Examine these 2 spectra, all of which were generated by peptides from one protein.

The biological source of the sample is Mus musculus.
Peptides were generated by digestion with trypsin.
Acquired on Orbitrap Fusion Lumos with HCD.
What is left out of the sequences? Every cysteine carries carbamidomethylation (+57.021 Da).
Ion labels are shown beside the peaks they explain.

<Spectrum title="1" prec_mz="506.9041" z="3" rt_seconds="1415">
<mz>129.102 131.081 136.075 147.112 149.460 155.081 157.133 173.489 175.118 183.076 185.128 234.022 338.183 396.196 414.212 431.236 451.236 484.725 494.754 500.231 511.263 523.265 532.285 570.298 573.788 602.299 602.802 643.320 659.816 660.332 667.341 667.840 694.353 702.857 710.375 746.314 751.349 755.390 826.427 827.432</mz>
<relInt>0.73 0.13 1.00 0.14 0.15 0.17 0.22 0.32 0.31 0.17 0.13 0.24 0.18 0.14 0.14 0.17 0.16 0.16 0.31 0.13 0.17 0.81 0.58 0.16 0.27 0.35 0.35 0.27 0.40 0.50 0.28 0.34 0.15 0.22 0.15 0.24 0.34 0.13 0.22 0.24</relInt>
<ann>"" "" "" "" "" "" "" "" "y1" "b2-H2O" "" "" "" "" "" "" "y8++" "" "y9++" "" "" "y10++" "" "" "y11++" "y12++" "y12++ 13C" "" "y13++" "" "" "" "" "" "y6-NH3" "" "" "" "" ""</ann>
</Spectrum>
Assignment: EADGTGSSSPAPMRR - 99%

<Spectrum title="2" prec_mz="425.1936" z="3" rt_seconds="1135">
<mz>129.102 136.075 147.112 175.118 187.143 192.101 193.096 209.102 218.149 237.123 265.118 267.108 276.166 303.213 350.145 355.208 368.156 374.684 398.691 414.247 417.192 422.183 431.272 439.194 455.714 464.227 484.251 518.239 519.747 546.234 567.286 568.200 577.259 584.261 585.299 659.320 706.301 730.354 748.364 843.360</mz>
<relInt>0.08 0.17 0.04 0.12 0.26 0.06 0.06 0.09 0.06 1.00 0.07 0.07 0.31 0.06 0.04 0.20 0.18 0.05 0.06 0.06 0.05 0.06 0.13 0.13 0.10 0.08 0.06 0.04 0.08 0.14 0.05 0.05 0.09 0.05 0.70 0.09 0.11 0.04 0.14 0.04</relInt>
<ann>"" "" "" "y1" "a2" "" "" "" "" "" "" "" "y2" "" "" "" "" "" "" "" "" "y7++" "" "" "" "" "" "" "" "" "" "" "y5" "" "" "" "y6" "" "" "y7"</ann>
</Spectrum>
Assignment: TLSEHEADDTR - 99%
Likely interfering peptide: RMEELHNQEVQKR (4+, m/z 424.97): 303.21 = y2, 417.19 = b3, 431.27 = y3, 546.23 = b4, 659.32 = b5

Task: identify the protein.
Coiled-coil domain-containing protein 88B (Ccdc88b, Q4QRL3).

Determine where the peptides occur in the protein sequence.
EADGTGSSSPAPMRR (1367-1381), TLSEHEADDTR (1452-1462).

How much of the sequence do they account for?
The coverage comes to 26 of 1481 residues, or 2%.